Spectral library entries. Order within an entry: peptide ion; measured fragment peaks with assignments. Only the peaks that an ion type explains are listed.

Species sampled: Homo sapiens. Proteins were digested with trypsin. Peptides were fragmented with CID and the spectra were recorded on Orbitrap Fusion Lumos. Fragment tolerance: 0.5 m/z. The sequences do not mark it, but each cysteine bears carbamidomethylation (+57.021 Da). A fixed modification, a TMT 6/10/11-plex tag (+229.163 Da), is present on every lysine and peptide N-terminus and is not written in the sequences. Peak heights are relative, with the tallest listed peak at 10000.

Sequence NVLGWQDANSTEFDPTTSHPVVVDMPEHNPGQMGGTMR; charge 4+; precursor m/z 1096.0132
```
556.44 = 1788 = b3
613.46 = 1387 = b4
658.10 = 919 = y12++ or b10++
771.87 = 2812 = y14++
799.57 = 1655 = b5
859.48 = 6147 = y24+++
897.72 = 739 = y25+++
927.64 = 1519 = b6
934.51 = 4648 = y9
935.52 = 2405 = y9 M+1
1026.88 = 3582 = y19++
1042.63 = 1135 = b7
1048.51 = 1543 = y10
1049.54 = 762 = y10 M+1
1113.65 = 1219 = b8
1114.61 = 749 = b8 M+1
1138.92 = 869 = y21++
1165.82 = 781 = b19++
1227.68 = 1375 = b9
1228.72 = 803 = b9 M+1
1279.33 = 626 = y24-H2O++
1288.50 = 10000 = y24++
1314.82 = 687 = b10
1345.99 = 3027 = y25++
1411.66 = 1147 = y13
1412.57 = 908 = y13 M+1
1419.55 = 3652 = y26++
1420.51 = 7358 = b24++
1484.06 = 1135 = y27++
1486.14 = 1154 = b25++
1542.73 = 687 = y14
1543.80 = 782 = y14 M+1
1544.79 = 884 = b12
1545.82 = 604 = b12 M+1
1806.88 = 2101 = b14
1807.89 = 2742 = b14 M+1
```
Conf.: almost certain, 99%

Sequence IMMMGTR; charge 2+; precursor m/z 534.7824
```
158.14 = 689 = y1-NH3
175.14 = 1884 = y1
298.14 = 903 = y5++
315.30 = 2915 = a1
333.15 = 483 = y3
343.27 = 3949 = b1
464.32 = 1028 = y4
474.33 = 3161 = b2
525.87 = 8423 = p-H2O++
595.31 = 2129 = y5
605.39 = 5455 = b3
726.39 = 10000 = y6
727.33 = 772 = y6 M+1
736.46 = 7435 = b4
793.48 = 5692 = b5
866.52 = 1526 = a6
876.55 = 844 = b6-H2O
894.53 = 5692 = b6
```
Conf.: almost certain, 99%

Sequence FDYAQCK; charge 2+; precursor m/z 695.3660
```
349.36 = 355 = a1
376.37 = 1937 = y1
377.32 = 1591 = b1
492.32 = 10000 = b2
536.36 = 1996 = y2
627.38 = 511 = a3
647.40 = 383 = y3-NH3
655.41 = 1941 = b3
664.45 = 2452 = y3
686.62 = 4695 = p-H2O++
726.41 = 1608 = b4
735.48 = 2556 = y4
854.48 = 1809 = b5
898.55 = 9746 = y5
899.57 = 325 = y5 M+1
995.56 = 490 = y6-H2O
1013.57 = 3613 = y6
1014.58 = 1504 = b6
```
Conf.: almost certain, 99%

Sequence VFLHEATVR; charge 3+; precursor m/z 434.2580
```
175.11 = 582 = y1
279.16 = 854 = y5-H2O++
356.84 = 3367 = y6++
363.75 = 7019 = b4++
375.31 = 1499 = y3
413.38 = 542 = y7++
446.33 = 4992 = y4
447.25 = 513 = y4 M+1
463.60 = 3144 = b6++
476.35 = 1561 = b2
487.00 = 359 = y8++
505.38 = 1336 = b7-H2O++
514.34 = 705 = b7++
561.41 = 353 = a3
575.40 = 8617 = y5
576.38 = 797 = y5 M+1
589.44 = 10000 = b3
590.36 = 807 = b3 M+1
712.46 = 631 = y6
726.52 = 311 = b4
```
Conf.: almost certain, 99%

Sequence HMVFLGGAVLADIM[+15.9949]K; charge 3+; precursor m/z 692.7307
```
318.91 = 271 = y3++
376.34 = 2427 = y1
377.35 = 630 = y1 M+1
468.46 = 907 = y6++
486.45 = 1223 = b7++
505.38 = 327 = y2-H2O
522.14 = 5452 = b8++
523.38 = 7399 = y2
524.38 = 2292 = y2 M+1
571.68 = 9860 = b9++
628.24 = 10000 = b10++
636.42 = 1523 = y3
637.43 = 772 = y3 M+1
663.74 = 8100 = b11++
720.88 = 2713 = b12++
733.44 = 470 = y4-H2O
751.48 = 4564 = y4
752.46 = 1989 = y4 M+1
777.39 = 1586 = b13++
804.51 = 437 = y5-H2O
822.57 = 4047 = y5
823.54 = 2259 = y5 M+1
935.62 = 1606 = y6
1042.60 = 392 = b8
1141.74 = 436 = b9
```
Conf.: almost certain, 99%

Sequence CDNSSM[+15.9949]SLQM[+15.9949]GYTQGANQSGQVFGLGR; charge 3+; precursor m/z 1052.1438
```
402.24 = 2274 = y4
549.37 = 3533 = y5
550.44 = 897 = y5 M+1
648.42 = 1766 = y6
706.48 = 721 = b4
708.56 = 1499 = b10++
710.12 = 949 = y14++
736.94 = 735 = b11++
818.58 = 1273 = b12++
833.48 = 1886 = y8
834.43 = 726 = y8 M+1
860.01 = 1049 = b13-H2O++
870.73 = 879 = y17++
920.54 = 1923 = y9
921.64 = 901 = y9 M+1
940.36 = 1348 = b6
944.30 = 1274 = y18++
961.71 = 1797 = b15++
988.14 = 800 = b16-H2O++
1008.32 = 2092 = y19++
1031.64 = 2064 = y10-NH3
1118.41 = 3706 = b18++
1140.57 = 3347 = b8
1141.51 = 1680 = b8 M+1
1161.85 = 1368 = b19++
1162.62 = 3025 = y11
1163.68 = 1682 = y11 M+1
1268.61 = 2634 = b9 or y24++
1290.73 = 3386 = y13
1291.77 = 1765 = y13 M+1
1303.98 = 10000 = b22++
1377.53 = 5054 = b23++
1415.62 = 1210 = b10
1416.62 = 952 = b10 M+1
1453.43 = 903 = b25-H2O++
1519.79 = 673 = y15
1635.71 = 2040 = b12
1636.72 = 2246 = b12 M+1
1736.80 = 862 = b13
1864.83 = 792 = b14
1865.80 = 964 = b14 M+1
```
Conf.: almost certain, 99%